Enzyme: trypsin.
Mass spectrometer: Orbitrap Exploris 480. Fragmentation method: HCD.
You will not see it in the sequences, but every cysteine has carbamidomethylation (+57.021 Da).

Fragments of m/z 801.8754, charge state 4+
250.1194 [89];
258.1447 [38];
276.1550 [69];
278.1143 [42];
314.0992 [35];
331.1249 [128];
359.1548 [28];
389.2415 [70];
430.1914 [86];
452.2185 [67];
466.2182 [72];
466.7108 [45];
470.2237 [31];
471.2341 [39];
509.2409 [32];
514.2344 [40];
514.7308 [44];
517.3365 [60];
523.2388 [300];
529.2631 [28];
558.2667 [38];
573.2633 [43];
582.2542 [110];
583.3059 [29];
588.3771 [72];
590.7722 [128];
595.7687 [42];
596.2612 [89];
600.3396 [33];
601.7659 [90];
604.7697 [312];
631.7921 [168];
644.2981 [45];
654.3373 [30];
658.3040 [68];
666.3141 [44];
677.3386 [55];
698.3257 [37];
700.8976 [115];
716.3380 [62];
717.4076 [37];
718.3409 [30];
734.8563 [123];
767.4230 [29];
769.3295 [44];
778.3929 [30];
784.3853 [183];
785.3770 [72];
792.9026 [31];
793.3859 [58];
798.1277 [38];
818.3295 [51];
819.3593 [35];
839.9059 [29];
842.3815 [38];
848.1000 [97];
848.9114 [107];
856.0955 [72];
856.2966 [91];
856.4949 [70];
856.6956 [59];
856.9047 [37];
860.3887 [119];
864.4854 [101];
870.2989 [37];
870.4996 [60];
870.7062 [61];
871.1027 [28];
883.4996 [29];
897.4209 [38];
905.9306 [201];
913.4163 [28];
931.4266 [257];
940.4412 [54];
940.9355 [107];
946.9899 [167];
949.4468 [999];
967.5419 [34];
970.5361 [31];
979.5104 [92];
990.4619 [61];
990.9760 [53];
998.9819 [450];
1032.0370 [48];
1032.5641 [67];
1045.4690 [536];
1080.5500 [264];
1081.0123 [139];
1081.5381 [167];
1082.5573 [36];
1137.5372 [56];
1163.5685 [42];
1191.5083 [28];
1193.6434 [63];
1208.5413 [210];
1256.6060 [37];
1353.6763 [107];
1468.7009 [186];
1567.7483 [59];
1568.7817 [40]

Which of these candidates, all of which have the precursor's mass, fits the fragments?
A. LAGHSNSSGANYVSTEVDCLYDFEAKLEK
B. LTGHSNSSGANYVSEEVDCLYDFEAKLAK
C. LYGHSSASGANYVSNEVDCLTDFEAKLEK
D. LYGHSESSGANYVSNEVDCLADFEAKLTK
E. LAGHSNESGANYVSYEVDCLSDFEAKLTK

Answer: C (LYGHSSASGANYVSNEVDCLTDFEAKLEK).

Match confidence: 99%
Assigned peaks: {"int(NY-CO)": 250.1194, "y2-H2O": 258.1447, "y2": 276.1550, "int(NY)": 278.1143, "int(SNE)": 331.1249, "y3": 389.2415, "int(VSNE)": 430.1914, "b10(2+)": 466.2182, "b4": 471.2341, "b11-H2O(2+)": 514.2344, "b11-NH3(2+)": 514.7308, "y4": 517.3365, "b11(2+)": 523.2388, "b5": 558.2667, "y5": 588.3771, "b12-H2O(2+)": 595.7687, "b12-NH3(2+)": 596.2612, "b12(2+)": 604.7697, "y17(3+)": 666.3141, "y11(2+)": 677.3386, "b7-H2O": 698.3257, "b7": 716.3380, "y6": 717.4076, "y12(2+)": 734.8563, "y13(2+)": 784.3853, "b16(2+)": 819.3593, "y14-H2O(2+)": 839.9059, "b9-H2O": 842.3815, "y14(2+)": 848.9114, "b9": 860.3887, "y7": 864.4854, "y15-NH3(2+)": 897.4209, "y15(2+)": 905.9306, "b10-H2O": 913.4163, "b10": 931.4266, "y16-H2O(2+)": 940.4412, "y16-NH3(2+)": 940.9355, "y16(2+)": 949.4468, "y8": 979.5104, "y17-NH3(2+)": 990.4619, "y17(2+)": 998.9819, "b11": 1045.4690, "y9": 1080.5500, "y19(2+)": 1137.5372, "b12-NH3": 1191.5083, "y10": 1193.6434, "b12": 1208.5413, "y11": 1353.6763, "y12": 1468.7009, "y13": 1567.7483}